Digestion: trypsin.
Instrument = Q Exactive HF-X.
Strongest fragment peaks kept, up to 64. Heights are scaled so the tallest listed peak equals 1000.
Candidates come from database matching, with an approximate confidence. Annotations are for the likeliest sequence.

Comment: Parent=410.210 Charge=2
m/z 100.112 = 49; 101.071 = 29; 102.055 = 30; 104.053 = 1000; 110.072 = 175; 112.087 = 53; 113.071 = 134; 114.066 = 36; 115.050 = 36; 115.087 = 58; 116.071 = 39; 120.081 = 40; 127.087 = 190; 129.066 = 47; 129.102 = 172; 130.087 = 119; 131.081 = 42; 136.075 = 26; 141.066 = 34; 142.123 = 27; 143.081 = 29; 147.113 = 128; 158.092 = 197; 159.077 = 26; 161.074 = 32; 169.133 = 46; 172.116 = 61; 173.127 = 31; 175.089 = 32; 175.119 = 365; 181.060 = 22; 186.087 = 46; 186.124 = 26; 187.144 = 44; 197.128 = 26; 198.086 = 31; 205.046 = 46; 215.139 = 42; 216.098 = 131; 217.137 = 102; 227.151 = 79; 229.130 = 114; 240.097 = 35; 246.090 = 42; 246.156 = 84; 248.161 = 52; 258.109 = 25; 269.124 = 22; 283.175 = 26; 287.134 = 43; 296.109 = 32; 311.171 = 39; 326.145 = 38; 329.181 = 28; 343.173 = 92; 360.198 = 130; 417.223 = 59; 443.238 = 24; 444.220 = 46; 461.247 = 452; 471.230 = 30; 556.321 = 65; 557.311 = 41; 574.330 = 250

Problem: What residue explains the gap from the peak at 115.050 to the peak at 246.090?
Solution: Difference 131.040, in line with methionine (M) (residue mass 131.040).

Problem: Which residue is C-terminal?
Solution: Arginine (R)

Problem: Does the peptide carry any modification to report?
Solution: No, there is none to report.

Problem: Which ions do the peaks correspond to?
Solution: {"175.119": "y1", "246.156": "y2", "360.198": "y3", "461.247": "y4", "574.330": "y5", "115.050": "b2", "246.090": "b3", "158.092": "y1-NH3", "229.130": "y2-NH3", "343.173": "y3-NH3", "443.238": "y4-H2O", "444.220": "y4-NH3", "556.321": "y5-H2O", "186.087": "internal NA", "187.144": "internal LT-CO", "197.128": "internal LT-H2O", "198.086": "internal TN-H2O", "215.139": "internal LT", "216.098": "internal TN", "269.124": "internal TNA-H2O", "287.134": "internal TNA", "311.171": "internal LTN-H2O", "329.181": "internal LTN", "104.053": "imm M", "112.087": "imm R-NH3"}

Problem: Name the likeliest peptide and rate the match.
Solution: GGMLTNAR
P(correct): 99%
Could also be: -